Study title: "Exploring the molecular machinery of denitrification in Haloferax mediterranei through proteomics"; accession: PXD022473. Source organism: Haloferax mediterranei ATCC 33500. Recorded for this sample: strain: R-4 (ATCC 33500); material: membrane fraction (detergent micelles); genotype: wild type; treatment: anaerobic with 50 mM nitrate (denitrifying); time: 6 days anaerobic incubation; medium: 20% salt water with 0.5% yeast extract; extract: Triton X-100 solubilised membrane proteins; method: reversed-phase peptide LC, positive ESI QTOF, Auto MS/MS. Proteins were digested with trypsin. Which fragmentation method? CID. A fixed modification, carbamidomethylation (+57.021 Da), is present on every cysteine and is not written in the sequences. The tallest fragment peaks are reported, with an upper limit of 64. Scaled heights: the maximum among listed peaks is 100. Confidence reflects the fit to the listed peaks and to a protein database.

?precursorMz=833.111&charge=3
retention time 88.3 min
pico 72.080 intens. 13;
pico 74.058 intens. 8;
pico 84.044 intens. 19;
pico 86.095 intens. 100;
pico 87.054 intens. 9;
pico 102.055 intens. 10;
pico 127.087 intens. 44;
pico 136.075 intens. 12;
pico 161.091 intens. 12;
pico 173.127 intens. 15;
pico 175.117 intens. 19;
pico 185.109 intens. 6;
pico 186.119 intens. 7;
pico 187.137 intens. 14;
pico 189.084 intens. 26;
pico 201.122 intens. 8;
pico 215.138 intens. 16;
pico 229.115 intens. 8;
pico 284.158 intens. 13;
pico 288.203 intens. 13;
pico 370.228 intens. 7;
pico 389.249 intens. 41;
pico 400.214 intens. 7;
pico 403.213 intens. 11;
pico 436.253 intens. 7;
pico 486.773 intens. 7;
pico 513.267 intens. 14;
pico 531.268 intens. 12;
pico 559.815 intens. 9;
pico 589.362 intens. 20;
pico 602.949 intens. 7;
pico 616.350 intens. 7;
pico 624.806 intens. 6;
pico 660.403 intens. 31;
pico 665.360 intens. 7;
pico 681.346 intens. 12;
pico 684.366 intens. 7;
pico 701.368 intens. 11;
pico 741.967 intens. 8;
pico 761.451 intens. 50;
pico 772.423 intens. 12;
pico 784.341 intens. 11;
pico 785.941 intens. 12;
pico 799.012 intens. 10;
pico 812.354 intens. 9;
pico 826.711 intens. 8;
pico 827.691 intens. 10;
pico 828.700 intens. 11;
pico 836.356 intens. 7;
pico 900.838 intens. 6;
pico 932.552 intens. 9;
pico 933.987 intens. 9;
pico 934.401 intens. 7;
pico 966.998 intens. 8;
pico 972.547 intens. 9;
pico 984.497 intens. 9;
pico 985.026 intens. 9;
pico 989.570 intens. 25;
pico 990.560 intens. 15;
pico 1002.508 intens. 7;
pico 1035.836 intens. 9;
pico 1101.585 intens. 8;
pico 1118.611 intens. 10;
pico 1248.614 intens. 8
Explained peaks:
86.095: L/I immonium
761.451: y7
389.249: y3
660.403: y6
189.084: b2
989.570: y9
589.362: y5
84.044: E-H2O immonium
175.117: y1
215.138: TL internal
173.127: SI-CO internal
513.267: b5-H2O
284.158: b3-H2O
288.203: y2
772.423: b8
531.268: b5
136.075: Y immonium
161.091: a2
403.213: b4
102.055: E immonium
1118.611: y10
559.815: y10++
972.547: y9-NH3
932.552: y8
984.497: b10-H2O
201.122: SI internal
1101.585: y10-NH3
1248.614: b12-H2O
400.214: LTQG internal
684.366: b7-NH3
616.350: y11++
1002.508: b10
486.773: y9-NH3++
Sequence: STLTQGLATEYTLEGK(+43.01)TASITLR
ID confidence: high, 90%
Modifications: carbamylation on K16; Theoretical neutral mass: 2496.3071 Da; Cleavages seen: 15 of 22; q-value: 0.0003